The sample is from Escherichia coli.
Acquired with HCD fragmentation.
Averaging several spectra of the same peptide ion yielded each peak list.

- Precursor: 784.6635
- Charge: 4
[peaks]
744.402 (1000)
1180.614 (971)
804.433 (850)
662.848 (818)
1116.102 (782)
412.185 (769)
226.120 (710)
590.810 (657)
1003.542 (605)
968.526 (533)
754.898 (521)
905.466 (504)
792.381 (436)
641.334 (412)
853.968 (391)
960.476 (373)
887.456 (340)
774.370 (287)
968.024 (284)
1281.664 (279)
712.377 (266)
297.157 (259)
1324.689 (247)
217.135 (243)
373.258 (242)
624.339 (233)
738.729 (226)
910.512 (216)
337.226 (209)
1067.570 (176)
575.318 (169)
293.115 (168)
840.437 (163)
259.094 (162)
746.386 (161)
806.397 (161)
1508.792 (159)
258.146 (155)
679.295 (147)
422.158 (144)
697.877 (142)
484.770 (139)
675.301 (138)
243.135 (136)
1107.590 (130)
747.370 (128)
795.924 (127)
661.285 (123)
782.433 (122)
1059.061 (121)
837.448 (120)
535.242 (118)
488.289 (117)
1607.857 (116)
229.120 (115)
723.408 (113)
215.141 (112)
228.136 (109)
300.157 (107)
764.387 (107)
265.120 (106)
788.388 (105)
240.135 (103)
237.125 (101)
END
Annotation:
| m/z | ion |
|---|---|
| 373.258 | y3 |
| 488.289 | y4 |
| 575.318 | y5 |
| 712.377 | y6 |
| 840.437 | y7 |
| 968.526 | y8 |
| 484.770 | y8(2+) |
| 1180.614 | y10 |
| 590.810 | y10(2+) |
| 1281.664 | y11 |
| 641.334 | y11(2+) |
| 697.877 | y12(2+) |
| 1508.792 | y13 |
| 754.898 | y13(2+) |
| 1607.857 | y14 |
| 804.433 | y14(2+) |
| 853.968 | y15(2+) |
| 910.512 | y16(2+) |
| 968.024 | y17(2+) |
| 1003.542 | y18(2+) |
| 1067.570 | y19(2+) |
| 1116.102 | y20(2+) |
| 744.402 | y20(3+) |
| 258.146 | b3 |
| 679.295 | b6 |
| 792.381 | b7 |
| 905.466 | b8 |
| 1324.689 | b24(2+) |
| 746.386 | y13-NH3(2+) |
| 795.924 | y14-NH3(2+) |
| 1059.061 | y19-NH3(2+) |
| 1107.590 | y20-NH3(2+) |
| 240.135 | b3-H2O |
| 661.285 | b6-H2O |
| 774.370 | b7-H2O |
| 887.456 | b8-H2O |
| 764.387 | a7 |
| 215.141 | LT internal |
| 226.120 | PQ internal |
| 228.136 | NL internal |
| 229.120 | DL internal |
| 237.125 | TY-CO internal |
| 243.135 | EL internal |
| 259.094 | EE internal |
| 265.120 | TY internal |
| 293.115 | YE internal |
| 297.157 | PQA internal |
| 300.157 | ADL internal |
| 412.185 | PQAD internal |
| 422.158 | YEE internal |
| 535.242 | YEEL internal |
| 624.339 | PQADLV internal |
Interpretation: VGTYEELIPQADLVVNLTPDKQHSDVVR
Confidence: 99%
Alternative assignments: nothing close
Modified residues: none; Formula: C138H223N37O46; Share of listed intensity explained: 85%; Backbone bonds with an ion: 20 of 27